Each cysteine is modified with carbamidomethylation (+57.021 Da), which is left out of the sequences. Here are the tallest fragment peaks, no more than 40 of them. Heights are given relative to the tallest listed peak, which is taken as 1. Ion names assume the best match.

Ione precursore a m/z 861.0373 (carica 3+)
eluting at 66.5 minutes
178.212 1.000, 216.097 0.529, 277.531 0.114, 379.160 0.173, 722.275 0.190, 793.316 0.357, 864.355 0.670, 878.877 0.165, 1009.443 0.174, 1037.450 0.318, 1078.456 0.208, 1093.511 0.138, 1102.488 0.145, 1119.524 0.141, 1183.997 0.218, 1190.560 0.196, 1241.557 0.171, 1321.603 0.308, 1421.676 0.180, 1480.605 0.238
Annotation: y5 722.28; y6 793.32; y7 864.36; y9 1078.46; y11 1480.61; y13 2+ 878.88; y16 2+ 1037.45; b2 216.10; b3 379.16
Top candidate: TNYEGPYYICK(gg)DVAAEEECR 90%
Calculated mass: 2580.0897 Da | Error: +0.1 ppm | Share of listed intensity explained: 51% | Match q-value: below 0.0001 | Source protein: Zinc finger CCCH domain-containing protein 7A (ZC3H7A, Q8IWR0) | Neutral mass: 2580.090 Da | Order taken from the database: T1-N2, G5-Y7, Y8-I9, C10-K11, D12-V13, E16-R20

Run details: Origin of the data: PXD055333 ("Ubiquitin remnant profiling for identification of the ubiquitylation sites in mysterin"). The sample under study is from Homo sapiens. Recorded for this sample: strain: HEK293T; material: cells; genotype: mysterin RING finger and ATPase mutant (H4014N/K2426A/K2775A) overexpression; extract: K-ε-GG ubiquitin remnant peptide enrichment. The sample was digested using trypsin. For these measurements the instrument was Orbitrap Fusion Lumos and fragmentation was done by HCD.